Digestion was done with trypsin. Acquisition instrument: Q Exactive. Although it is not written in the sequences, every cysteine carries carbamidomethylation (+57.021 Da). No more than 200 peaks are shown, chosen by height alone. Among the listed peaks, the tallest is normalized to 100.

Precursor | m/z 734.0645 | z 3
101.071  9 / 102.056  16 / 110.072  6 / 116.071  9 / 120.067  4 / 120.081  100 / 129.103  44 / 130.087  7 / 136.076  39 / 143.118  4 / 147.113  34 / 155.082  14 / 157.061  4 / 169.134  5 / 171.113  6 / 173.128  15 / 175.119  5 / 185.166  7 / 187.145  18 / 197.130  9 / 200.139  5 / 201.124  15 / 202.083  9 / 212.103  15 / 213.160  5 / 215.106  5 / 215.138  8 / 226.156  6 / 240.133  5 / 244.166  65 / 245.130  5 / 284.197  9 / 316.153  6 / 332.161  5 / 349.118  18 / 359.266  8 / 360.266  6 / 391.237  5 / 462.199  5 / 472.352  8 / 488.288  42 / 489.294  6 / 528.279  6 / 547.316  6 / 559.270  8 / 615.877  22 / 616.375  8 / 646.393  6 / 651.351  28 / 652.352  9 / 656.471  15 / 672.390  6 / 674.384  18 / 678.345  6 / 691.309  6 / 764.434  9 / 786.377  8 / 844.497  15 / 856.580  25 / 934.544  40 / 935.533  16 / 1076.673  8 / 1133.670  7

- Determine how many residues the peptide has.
  19 amino acid residues.

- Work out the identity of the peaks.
  101.071 -> imm. Q | 120.081 -> imm. F | 129.103 -> y1-H2O | 130.087 -> y1-NH3 | 136.076 -> imm. Y | 143.118 -> internal-IG-CO | 147.113 -> y1 | 171.113 -> internal-IG | 187.145 -> internal-TI-CO | 197.130 -> internal-TI-H2O | 202.083 -> b2 | 215.138 -> internal-TI | 226.156 -> y2-H2O | 244.166 -> y2 | 245.130 -> internal-PF | 284.197 -> internal-IGL | 349.118 -> b3 | 391.237 -> y3 | 462.199 -> b4 | 488.288 -> y4 | 489.294 -> y4 M+1 | 651.351 -> y5 | 652.352 -> y5 M+1 | 691.309 -> b6 | 764.434 -> y6 | 786.377 -> b7-H2O | 934.544 -> y8

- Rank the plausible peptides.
  SNM(ox)IQTIFTTIGLLYPFPK (almost certain)

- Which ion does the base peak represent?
  The annotation at m/z 120.081 is imm. F, which stands for the immonium ion of phenylalanine.

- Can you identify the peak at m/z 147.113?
  The peak at m/z 147.113 belongs to y1, i.e. the last residue (K), charge 1+.

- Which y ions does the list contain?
  y1, y2, y3, y4, y5, y6 and y8.

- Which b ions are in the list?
  b2, b3, b4 and b6.